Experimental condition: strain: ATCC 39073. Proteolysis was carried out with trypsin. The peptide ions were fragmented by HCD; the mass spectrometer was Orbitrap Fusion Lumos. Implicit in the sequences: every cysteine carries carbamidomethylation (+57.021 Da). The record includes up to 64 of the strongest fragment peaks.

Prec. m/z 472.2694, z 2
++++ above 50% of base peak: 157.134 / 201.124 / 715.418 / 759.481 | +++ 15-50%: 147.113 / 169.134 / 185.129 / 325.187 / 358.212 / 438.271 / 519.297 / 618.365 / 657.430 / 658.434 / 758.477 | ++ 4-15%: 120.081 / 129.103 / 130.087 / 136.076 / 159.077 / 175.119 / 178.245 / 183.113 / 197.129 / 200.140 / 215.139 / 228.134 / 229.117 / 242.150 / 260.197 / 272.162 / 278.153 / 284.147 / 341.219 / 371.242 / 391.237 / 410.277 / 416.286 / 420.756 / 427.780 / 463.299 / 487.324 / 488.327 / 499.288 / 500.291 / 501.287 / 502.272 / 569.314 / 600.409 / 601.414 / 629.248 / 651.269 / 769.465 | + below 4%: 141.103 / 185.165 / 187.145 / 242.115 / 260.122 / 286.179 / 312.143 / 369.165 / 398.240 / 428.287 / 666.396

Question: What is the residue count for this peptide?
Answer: It contains 8 residues.

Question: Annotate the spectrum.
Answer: 147.113 = y1, 278.153 = y2, 391.237 = y3, 519.297 = y4, 618.365 = y5, 715.418 = y6, 358.212 = y6²⁺, 229.117 = b2, 129.103 = y1-H2O, 130.087 = y1-NH3, 501.287 = y4-H2O, 502.272 = y4-NH3, 201.124 = a2, 325.187 = internal-PVQ, 341.219 = internal-VQL, 438.271 = internal-LPVQ, 569.314 = internal-PVQLM

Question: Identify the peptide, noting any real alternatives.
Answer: DLPVQLMK [confident]
Likely interfering peptide: ALTGLAGVLK, charge 2, m/z 471.80; its peaks: 185.129 = b2, 260.197 = y2, 286.179 = b3, 416.286 = y4, 487.324 = y5, 600.409 = y6, 657.430 = y7, 758.477 = y8